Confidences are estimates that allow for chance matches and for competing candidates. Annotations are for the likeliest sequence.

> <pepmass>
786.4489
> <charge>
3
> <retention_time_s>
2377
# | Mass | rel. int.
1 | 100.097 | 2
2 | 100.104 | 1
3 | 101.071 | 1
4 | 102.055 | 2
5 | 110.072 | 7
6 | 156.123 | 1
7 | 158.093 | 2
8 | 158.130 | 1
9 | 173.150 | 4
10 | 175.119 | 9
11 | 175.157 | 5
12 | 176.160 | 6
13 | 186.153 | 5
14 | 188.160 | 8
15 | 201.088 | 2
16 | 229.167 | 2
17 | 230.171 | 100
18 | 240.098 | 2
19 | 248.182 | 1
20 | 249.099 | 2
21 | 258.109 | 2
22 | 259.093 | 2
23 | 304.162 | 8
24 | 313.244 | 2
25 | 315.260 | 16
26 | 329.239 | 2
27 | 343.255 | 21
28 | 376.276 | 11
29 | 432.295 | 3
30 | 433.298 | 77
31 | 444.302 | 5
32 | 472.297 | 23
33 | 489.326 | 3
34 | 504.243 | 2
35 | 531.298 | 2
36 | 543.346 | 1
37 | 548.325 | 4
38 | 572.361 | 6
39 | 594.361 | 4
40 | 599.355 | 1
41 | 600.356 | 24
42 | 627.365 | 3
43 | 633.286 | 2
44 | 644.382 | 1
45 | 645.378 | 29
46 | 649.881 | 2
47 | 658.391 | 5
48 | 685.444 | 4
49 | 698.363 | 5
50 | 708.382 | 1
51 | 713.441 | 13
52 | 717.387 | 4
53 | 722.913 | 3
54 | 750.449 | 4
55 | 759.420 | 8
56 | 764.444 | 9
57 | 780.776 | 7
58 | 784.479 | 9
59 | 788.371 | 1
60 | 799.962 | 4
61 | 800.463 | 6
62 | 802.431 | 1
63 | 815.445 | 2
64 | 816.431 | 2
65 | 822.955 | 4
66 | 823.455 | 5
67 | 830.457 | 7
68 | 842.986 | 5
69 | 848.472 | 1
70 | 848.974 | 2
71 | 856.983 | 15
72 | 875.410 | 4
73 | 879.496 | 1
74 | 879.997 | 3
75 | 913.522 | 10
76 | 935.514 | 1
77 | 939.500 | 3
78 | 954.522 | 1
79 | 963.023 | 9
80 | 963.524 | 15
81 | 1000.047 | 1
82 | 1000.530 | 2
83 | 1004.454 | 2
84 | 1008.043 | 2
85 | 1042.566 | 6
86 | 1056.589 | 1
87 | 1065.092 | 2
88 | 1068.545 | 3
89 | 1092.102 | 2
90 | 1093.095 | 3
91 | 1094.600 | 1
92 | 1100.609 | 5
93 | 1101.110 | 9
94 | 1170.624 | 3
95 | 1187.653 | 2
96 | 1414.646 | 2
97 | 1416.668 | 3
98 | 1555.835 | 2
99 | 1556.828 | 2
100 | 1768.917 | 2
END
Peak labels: {"101.071": "imm Q", "102.055": "imm E", "201.088": "internal AE", "230.171": "cleaved tag", "240.098": "internal EQ-H2O", "258.109": "internal EQ", "259.093": "internal EE", "315.260": "a1", "343.255": "b1", "376.276": "y1", "433.298": "y2", "444.302": "a2", "472.297": "b2", "531.298": "y3-NH3", "543.346": "internal K[+229.1629]AN", "548.325": "y3", "572.361": "a3", "594.361": "y7^2+", "600.356": "b3", "627.365": "y4-H2O", "645.378": "y4", "649.881": "y8-NH3^2+", "658.391": "y8^2+", "685.444": "a4", "713.441": "b4", "722.913": "y9^2+", "759.420": "y5", "764.444": "b9^2+", "780.776": "parent-NH3^3+", "784.479": "b5", "799.962": "b10^2+", "800.463": "b10^2+ isotope", "822.955": "y11^2+", "823.455": "y11^2+ isotope", "830.457": "y6", "848.472": "b11-NH3^2+", "848.974": "b11-NH3^2+ isotope", "856.983": "b11^2+", "879.496": "y12^2+", "913.522": "b6", "963.023": "b13^2+", "963.524": "b13^2+ isotope", "1008.043": "y14^2+", "1042.566": "b7", "1170.624": "b8", "1556.828": "y10-NH3"}
Call: [+229.1629]-LEQIAEEQK[+229.1629]ANPDGK[+229.1629] [secure]
Mods: a TMT 6/10/11-plex tag on the N-terminus, a TMT 6/10/11-plex tag on K9 and a TMT 6/10/11-plex tag on K15
Chemical formula: C94[13C]12H176N23[15N]3O33
Mass error: +1.8 ppm
Explained intensity: 75%
Protein: RNA-binding protein Raly (Raly, Q64012)
Protein positions: 208-222
Taxon: Mus musculus
Stretches of unproven order: none

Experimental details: The sample material stems from Mus musculus. Cleaved with trypsin. Tandem mass spectra were obtained on Q Exactive by means of HCD fragmentation.